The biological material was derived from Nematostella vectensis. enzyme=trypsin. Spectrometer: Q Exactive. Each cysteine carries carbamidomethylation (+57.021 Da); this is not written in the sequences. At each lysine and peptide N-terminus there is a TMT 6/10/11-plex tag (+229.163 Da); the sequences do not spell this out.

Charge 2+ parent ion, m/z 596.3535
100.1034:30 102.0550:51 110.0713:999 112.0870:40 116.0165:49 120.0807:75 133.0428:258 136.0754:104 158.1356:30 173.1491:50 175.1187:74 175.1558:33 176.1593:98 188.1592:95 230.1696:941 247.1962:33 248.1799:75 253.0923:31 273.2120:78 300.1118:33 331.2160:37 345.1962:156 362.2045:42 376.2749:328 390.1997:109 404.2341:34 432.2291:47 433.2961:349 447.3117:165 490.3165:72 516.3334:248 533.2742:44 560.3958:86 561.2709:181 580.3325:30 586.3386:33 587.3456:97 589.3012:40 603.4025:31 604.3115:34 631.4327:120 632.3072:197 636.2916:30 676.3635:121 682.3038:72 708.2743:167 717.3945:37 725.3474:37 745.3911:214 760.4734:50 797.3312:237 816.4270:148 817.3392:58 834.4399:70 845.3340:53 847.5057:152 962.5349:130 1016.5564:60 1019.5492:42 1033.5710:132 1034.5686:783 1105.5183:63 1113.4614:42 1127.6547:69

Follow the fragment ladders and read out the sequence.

Converting the precursor at m/z 596.3535 (2+) to neutral mass gives 1190.692 Da.

y-ion series, C-terminus onward, starting at 19.018 (water plus a proton):
y1 376.2749: +357.2571 = K(+229.16)
y2 447.3117: +71.0368 = A
y3 560.3958: +113.0841 = L/I
y4 631.4327: +71.0369 = A
y5 760.4734: +129.0407 = E
y6 847.5057: +87.0323 = S
MH+ minus the last y ion: 344.19 = D with the terminal +229.16

b-ion series, N-terminus onward, starting at 1.007 (a proton):
b1 345.1962: +344.1889 = D with the terminal +229.16
b2 432.2291: +87.0329 = S
b3 561.2709: +129.0418 = E
b4 632.3072: +71.0363 = A
b5 745.3911: +113.0839 = L/I
b6 816.4270: +71.0359 = A
From the last b ion to the whole peptide (MH+ - H2O): 357.26 = K(+229.16)

The matched sequence, DSEALAK, has a theoretical mass of 1190.691 Da. Note that the steps do not separate L from I.

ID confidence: 99%
Marked peaks:
imm E 102.0550
tag ion 230.1696
b1 345.1962
y1 376.2749
a2 404.2341
b2 432.2291
y2 447.3117
a3 533.2742
y3 560.3958
b3 561.2709
parent-H2O++ 587.3456
a4 604.3115
y4 631.4327
b4 632.3072
a5 717.3945
b5 745.3911
y5 760.4734
b6 816.4270
y6 847.5057